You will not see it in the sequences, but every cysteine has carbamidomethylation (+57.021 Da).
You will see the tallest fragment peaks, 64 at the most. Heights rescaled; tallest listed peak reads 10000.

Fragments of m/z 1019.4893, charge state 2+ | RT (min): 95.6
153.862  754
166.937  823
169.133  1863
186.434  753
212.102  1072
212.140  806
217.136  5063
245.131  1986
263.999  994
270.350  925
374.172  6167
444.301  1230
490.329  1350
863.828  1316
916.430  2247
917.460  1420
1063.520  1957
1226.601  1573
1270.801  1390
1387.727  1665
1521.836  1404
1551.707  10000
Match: LMELPNNYFTNSYIYR
Estimated probability: 90%
Alternative assignments: none close
Mods: none
Chemical formula: C94H136N22O27S
Monoisotopic mass: 2036.9666 Da
Precursor error: -1.3 ppm
Backbone bonds with an ion: 5 of 15
Measured neutral mass: 2036.964 Da
Residues the ladder does not order: L1-M2, P5-N7, F9-R16
Marked peaks: 1063.520 y8, 1226.601 y9, 1551.707 y12, 245.131 b2, 374.172 b3, 217.136 a2, 212.102 internal PN

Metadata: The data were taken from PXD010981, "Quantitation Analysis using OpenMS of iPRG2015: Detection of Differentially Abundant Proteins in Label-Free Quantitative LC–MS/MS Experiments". Organism: Saccharomyces cerevisiae. Digested with trypsin. Fragmentation by HCD; spectra measured on Q Exactive.